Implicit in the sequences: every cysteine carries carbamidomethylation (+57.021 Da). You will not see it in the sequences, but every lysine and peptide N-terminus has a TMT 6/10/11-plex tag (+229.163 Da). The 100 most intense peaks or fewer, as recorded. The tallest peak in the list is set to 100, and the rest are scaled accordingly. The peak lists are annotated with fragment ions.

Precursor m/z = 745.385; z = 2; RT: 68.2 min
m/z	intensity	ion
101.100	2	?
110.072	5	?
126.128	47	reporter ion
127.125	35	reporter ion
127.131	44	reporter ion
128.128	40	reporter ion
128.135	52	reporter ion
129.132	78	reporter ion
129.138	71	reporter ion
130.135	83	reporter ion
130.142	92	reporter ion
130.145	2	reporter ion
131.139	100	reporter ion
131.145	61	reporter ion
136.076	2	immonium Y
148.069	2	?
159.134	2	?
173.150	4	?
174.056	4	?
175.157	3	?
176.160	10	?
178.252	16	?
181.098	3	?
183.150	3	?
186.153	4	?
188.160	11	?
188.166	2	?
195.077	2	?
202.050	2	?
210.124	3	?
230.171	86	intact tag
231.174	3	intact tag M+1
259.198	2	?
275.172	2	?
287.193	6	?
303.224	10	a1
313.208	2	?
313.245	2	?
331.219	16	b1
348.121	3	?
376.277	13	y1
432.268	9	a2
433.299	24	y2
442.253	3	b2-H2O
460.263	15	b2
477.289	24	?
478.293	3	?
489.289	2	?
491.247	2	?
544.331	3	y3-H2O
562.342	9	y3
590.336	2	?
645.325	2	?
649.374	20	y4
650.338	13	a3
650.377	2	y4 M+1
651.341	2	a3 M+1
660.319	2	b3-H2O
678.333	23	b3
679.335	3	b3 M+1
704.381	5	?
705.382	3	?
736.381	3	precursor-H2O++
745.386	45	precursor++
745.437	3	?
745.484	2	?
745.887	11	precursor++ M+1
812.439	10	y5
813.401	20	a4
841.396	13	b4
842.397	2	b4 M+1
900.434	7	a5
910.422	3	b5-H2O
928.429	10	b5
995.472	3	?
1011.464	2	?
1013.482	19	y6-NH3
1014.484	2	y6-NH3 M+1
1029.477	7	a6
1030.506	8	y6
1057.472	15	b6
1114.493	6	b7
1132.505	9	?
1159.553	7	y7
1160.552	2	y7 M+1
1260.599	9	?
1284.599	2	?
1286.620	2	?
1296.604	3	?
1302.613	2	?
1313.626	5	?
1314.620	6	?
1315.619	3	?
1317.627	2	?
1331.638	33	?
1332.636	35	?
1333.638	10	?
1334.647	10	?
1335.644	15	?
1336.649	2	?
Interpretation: TEW(diox)YSEGK, probability 90%
PTMs: dioxidation on W3
Elemental formula: C61[13C]8H102N12[15N]2O22
Theoretical neutral mass: 1488.7502 Da
Intensity explained: 80%
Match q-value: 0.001
Stretches of unproven order: none

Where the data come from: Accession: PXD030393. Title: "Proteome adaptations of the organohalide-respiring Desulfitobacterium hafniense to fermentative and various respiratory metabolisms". Sample from Desulfitobacterium hafniense DCB-2. Peptides were produced with trypsin as the protease. Peptides were fragmented with HCD and the spectra were recorded on Orbitrap Fusion Lumos.